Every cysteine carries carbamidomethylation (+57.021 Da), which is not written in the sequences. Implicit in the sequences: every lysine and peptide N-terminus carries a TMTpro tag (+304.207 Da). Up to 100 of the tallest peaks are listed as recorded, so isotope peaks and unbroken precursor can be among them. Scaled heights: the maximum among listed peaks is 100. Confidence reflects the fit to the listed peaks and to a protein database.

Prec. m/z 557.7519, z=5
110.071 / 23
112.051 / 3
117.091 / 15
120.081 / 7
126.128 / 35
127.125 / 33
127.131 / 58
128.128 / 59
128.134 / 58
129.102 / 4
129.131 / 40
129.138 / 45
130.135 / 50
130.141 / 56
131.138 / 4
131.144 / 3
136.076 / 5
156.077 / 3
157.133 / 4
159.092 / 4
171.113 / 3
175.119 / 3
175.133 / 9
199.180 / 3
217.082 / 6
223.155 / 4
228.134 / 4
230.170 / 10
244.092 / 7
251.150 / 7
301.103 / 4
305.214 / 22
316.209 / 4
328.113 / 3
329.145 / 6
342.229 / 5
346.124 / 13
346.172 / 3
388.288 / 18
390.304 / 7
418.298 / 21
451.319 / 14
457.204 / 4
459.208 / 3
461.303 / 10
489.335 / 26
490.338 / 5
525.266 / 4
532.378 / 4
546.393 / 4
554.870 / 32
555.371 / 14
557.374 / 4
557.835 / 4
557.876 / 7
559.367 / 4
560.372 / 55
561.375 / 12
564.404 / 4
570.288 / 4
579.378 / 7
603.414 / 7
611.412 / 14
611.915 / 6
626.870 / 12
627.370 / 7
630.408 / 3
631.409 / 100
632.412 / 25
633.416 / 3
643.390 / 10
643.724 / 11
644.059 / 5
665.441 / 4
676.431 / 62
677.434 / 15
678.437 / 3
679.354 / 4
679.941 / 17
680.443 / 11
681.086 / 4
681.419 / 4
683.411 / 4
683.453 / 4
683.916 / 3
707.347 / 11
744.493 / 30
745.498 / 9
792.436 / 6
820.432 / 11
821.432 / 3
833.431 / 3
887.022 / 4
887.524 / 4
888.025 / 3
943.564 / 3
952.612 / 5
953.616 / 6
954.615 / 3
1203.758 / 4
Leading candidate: LAAAILGGVDQIHIKPGAK
P(correct): 99%
Mods: only the fixed ones; Elemental formula: C109[13C]21H221N27[15N]6O32; Protein: rRNA 2'-O-methyltransferase fibrillarin (FBL, P22087); Position in protein: 144-162; Organism: Homo sapiens; Measured neutral mass: 2783.723 Da; Order not shown by the fragments: G7-I12, G17-A18
Interpreted peaks: 110.071 is immonium H; 126.128 is reporter; 127.125 is reporter; 127.131 is reporter; 128.128 is reporter; 128.134 is reporter; 129.131 is reporter; 129.138 is reporter; 130.135 is reporter; 130.141 is reporter; 131.138 is reporter; 131.144 is reporter; 171.113 is LG internal; 223.155 is IH-CO internal; 228.134 is LGG internal; 244.092 is DQ internal; 251.150 is IH internal; 305.214 is tag ion; 329.145 is GGVD internal; 390.304 is a1; 418.298 is b1; 451.319 is y1; 489.335 is b2; 490.338 is b2 M+1; 532.378 is a3; 546.393 is IK internal; 554.870 is y5++; 555.371 is y5++ M+1; 560.372 is b3; 561.375 is b3 M+1; 579.378 is y3; 603.414 is a4; 611.412 is y6++; 611.915 is y6++ M+1; 631.409 is b4; 632.412 is b4 M+1; 633.416 is b4 M+2; 643.390 is y13+++; 643.724 is y13+++ M+1; 644.059 is y13+++ M+2; 676.431 is y4; 677.434 is y4 M+1; 678.437 is y4 M+2; 679.941 is y7++; 680.443 is y7++ M+1; 681.086 is y14+++; 681.419 is y14+++ M+1; 683.453 is HIK internal; 744.493 is b5; 745.498 is b5 M+1; 953.616 is b8-H2O; 954.615 is b8-H2O M+1

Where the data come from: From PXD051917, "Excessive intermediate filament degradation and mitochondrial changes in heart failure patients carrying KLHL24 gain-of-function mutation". This sample is of Homo sapiens origin. Enzyme: trypsin. The instrument was Orbitrap Exploris 480, and the fragmentation method was HCD.